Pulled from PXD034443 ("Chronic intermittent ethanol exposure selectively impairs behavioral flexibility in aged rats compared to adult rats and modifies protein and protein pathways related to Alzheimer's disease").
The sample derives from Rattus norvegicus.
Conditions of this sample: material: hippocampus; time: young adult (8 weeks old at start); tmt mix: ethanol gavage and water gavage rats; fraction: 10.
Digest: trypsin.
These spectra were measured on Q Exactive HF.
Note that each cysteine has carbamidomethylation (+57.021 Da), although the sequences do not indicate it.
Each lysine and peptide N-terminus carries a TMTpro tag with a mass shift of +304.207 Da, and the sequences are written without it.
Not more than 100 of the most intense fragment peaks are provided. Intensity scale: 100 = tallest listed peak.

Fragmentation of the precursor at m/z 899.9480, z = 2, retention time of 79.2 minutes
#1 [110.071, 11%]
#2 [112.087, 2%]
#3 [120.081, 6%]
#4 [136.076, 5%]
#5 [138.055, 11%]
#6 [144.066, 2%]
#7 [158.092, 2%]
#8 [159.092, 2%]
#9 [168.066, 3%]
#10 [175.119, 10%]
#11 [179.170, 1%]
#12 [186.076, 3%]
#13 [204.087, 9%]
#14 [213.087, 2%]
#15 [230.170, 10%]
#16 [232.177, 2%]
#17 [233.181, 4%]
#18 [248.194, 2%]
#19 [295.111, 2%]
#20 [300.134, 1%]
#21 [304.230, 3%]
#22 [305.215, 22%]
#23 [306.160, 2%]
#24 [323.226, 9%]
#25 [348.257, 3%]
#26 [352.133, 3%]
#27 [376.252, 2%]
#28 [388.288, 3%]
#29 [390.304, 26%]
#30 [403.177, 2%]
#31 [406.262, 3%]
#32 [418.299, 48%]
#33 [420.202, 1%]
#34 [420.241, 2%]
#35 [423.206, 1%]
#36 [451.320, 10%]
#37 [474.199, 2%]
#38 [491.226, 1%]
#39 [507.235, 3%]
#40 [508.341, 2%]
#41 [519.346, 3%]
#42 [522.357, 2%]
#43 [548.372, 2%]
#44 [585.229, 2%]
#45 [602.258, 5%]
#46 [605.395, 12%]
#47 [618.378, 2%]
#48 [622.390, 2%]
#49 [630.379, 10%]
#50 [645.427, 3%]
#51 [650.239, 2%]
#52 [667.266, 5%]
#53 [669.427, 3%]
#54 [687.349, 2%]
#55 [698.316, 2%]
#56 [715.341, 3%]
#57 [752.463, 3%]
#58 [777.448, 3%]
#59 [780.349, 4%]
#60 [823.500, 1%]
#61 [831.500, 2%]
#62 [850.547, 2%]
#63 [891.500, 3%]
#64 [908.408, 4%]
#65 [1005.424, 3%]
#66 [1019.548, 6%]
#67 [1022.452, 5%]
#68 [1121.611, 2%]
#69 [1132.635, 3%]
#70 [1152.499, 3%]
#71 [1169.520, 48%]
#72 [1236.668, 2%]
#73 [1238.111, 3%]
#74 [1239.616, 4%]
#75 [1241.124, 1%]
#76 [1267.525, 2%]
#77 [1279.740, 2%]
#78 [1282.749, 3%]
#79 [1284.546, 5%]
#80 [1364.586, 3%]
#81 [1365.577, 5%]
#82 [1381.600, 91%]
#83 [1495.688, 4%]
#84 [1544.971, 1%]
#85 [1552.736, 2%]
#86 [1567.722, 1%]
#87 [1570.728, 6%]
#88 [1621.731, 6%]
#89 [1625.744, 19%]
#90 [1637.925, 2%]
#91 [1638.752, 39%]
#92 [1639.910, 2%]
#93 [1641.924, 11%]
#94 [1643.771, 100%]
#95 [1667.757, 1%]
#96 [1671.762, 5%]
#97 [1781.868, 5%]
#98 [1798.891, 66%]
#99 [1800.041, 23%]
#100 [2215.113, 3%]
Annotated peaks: y1 at 175.119; y2 at 306.160; y3 at 420.202; y4 at 507.235; y5 at 667.266; y6 at 780.349; y7 at 908.408; y8 at 1022.452; y9 at 1169.520; y10 at 1284.546; y11 at 1381.600; b1 at 418.299; b3 at 630.379; b4 at 777.448; b6 at 1019.548; b7 at 1132.635; y1-17 at 158.092; y3-17 at 403.177; y5-17 at 650.239; y8-17 at 1005.424; y9-17 at 1152.499; y10-17 at 1267.525; a1 at 390.304; parent at 1798.891; PDFN internal at 474.199; PDFNQ internal at 602.258; PDFNQI internal at 715.341; R-17 immonium at 112.087; F immonium at 120.081; tag ion at 305.215
Peptide: LPDFNQICSNMR
Conf.: 99%
Chemical formula: C70[13C]7H124N20[15N]2O23S2
Explained intensity: 49%
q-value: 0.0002